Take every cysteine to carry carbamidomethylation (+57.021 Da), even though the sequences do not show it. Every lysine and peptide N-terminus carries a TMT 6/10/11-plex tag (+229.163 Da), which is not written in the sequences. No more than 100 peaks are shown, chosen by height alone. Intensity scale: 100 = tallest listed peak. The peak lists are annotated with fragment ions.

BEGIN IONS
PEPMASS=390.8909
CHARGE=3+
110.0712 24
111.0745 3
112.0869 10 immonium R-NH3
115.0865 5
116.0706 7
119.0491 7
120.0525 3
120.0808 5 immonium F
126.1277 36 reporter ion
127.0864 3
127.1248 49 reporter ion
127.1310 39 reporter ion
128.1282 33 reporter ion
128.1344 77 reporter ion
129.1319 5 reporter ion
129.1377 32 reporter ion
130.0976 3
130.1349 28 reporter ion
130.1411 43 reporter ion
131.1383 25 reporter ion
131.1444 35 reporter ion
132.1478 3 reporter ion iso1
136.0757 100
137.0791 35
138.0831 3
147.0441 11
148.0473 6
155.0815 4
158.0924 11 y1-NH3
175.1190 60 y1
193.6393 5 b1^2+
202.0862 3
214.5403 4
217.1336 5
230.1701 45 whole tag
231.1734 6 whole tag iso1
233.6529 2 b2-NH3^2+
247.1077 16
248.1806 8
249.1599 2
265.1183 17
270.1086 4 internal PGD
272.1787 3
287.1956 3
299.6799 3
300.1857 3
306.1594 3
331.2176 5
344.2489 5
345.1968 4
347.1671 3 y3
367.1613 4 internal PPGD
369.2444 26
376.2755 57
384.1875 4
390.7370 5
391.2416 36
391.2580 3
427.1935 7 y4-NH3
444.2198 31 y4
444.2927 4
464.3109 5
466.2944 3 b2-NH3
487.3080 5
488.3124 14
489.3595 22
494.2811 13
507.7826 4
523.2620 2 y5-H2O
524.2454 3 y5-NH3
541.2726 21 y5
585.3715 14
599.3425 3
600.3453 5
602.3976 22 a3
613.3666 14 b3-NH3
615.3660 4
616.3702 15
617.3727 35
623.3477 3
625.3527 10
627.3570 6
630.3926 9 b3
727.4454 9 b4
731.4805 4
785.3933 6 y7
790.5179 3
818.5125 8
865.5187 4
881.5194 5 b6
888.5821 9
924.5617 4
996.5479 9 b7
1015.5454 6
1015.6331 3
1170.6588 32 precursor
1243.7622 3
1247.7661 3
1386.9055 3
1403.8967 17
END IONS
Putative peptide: RPFPPGDR
P(correct): 99%
PTMs: only the fixed ones
Formula: C50[13C]4H84N15[15N]O13
Calculated monoisotopic mass: 1169.6508 Da
Mass error: +0.0 ppm
Intensity explained: 53%
Backbone bonds with an ion: 6 of 7
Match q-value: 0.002
Protein's organism: Homo sapiens
Neutral mass: 1169.651 Da

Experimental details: The biological material was derived from Homo sapiens. Conditions of this sample: material: esophageal biopsy; multiplexed: Barrett's esophagus, paired adjacent normal and non-Barrett's control biopsies. The protease here was trypsin. Run on Q Exactive HF-X. These are deconvoluted peaks, so an ion of higher charge, the precursor included, can appear at its 1+ m/z.